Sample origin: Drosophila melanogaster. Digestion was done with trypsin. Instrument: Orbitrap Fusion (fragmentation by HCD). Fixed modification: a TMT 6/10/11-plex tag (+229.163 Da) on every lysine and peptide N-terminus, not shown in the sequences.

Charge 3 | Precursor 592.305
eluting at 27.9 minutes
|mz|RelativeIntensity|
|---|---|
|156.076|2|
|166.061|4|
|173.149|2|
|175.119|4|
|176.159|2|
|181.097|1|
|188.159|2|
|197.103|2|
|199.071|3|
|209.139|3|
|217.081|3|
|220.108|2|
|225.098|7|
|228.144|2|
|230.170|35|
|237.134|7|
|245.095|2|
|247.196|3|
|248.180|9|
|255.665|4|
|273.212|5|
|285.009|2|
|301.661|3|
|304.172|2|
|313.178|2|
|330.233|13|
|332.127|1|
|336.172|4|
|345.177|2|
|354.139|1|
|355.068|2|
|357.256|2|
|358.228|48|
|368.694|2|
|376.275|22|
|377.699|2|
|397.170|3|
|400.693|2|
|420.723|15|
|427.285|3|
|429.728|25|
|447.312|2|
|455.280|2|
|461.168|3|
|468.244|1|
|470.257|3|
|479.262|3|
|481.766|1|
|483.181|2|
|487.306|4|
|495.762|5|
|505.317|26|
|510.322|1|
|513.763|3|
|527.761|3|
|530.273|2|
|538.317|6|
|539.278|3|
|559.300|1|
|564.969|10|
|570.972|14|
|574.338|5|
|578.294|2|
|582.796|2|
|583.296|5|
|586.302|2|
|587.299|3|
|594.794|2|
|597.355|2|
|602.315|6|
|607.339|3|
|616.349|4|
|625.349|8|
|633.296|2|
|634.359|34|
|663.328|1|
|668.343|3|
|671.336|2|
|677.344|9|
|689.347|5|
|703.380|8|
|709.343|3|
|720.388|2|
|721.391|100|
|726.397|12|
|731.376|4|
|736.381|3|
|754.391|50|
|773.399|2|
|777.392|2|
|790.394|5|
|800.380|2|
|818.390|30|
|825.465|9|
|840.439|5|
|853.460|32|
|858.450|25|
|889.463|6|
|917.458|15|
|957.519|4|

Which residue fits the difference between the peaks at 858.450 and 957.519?
That is a gap of 99.069, so it matches valine (V) (residue mass 99.068).

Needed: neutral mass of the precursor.
1773.893 Da, calculated as (m/z − 1.00728) × 3.

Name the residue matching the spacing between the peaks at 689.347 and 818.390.
They sit 129.043 apart, and that matches glutamate (E) (residue mass 129.043).

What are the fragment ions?
y1 +K (376.275), y2 +E (505.317), y3 +E (634.359), y4 +S (721.391), y5 +H (858.450), y5²⁺ (429.728), y6 +V (957.519), y6²⁺ (479.262), y8²⁺ +SE (587.299), y10²⁺ +PM(ox) (709.343), b1 +Q (358.228), b2 +P (455.280), b3 +M(ox) (602.315), b4 +S (689.347), b5 +E (818.390), b6 +V (917.458), b7²⁺ +H (527.761), y2-H2O (487.306), y3-H2O (616.349), y4-H2O (703.380), y5-H2O (840.439), y5-H2O²⁺ (420.723), y6-H2O²⁺ (470.257), y8-H2O²⁺ (578.294), y10-CH4SO²⁺ (677.344), b3-CH4SO (538.317), b4-CH4SO (625.349), b4-H2O (671.336), b5-CH4SO (754.391), b5-H2O (800.380), b6-CH4SO (853.460), a1 (330.233), a2 (427.285), a5 (790.394), a6 (889.463), precursor-CH4SO³⁺ (570.972), precursor-H2O³⁺ (586.302), internal HS-CO (197.103), internal SE-H2O (199.071), internal VH-CO (209.139), internal SE (217.081), internal HS (225.098), internal VH (237.134), internal PM(ox) (245.095), internal PM(ox)S (332.127), internal HSE (354.139), internal PM(ox)SE (461.168), internal HSEE (483.181), tag ion (230.170)

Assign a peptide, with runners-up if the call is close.
QPM(ox)SEVHSEEK - confident

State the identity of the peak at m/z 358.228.
m/z 358.228 is labelled b1, which refers to the first residue (Q), charge 1+.

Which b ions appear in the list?
b1, b2, b3, b4, b5, b6 and b7.

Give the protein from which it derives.
Z band alternatively spliced PDZ-motif protein 67, isoform G (Zasp67, Q9VT49), residues 166 to 176.

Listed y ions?
y1, y2, y3, y4, y5, y6, y8 and y10.